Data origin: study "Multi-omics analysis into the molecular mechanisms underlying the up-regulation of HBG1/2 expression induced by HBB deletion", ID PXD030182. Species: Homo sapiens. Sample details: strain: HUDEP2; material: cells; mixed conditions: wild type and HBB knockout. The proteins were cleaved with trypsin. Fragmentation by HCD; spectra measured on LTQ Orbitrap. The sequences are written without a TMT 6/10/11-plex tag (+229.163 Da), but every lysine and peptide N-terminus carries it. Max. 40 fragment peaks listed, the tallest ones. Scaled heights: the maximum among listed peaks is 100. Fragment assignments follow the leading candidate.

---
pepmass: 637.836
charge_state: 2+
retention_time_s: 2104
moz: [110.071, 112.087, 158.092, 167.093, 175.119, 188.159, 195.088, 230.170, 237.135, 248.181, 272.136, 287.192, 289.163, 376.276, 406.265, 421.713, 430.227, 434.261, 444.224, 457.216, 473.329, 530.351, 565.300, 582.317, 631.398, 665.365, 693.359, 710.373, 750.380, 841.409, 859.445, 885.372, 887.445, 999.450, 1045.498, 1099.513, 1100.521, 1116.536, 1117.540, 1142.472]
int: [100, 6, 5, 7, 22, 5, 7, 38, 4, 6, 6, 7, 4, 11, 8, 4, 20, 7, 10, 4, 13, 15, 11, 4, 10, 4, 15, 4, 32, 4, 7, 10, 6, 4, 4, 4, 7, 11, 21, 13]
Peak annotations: 175.119: y1+; 289.163: y2+; 582.317: y5+; 710.373: y6+; 841.409: y7+; 287.192: b1+; 434.261: b2+; 565.300: b3+; 693.359: b4+; 750.380: b5+; 887.445: b6+; 444.224: b6++; 158.092: y1-NH3+; 272.136: y2-NH3+; 406.265: a2+; 665.365: a4+; 859.445: a6+; 167.093: int GH-CO; 195.088: int GH; 237.135: int HV; 110.071: immonium H; 112.087: immonium R-NH3; 230.170: cleaved tag
Leading candidate: GFMQGHVNR
Match probability: 99%
Mods: only the fixed ones | Calculated monoisotopic mass: 1273.6553 Da | Matched intensity: 66% | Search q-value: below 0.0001 | Protein match: ATP-dependent DNA/RNA helicase DHX36 (DHX36, Q9H2U1) | Protein positions: 421-429 | Organism: Homo sapiens | Measured neutral mass: 1273.657 Da | Residues whose order the peaks leave open: none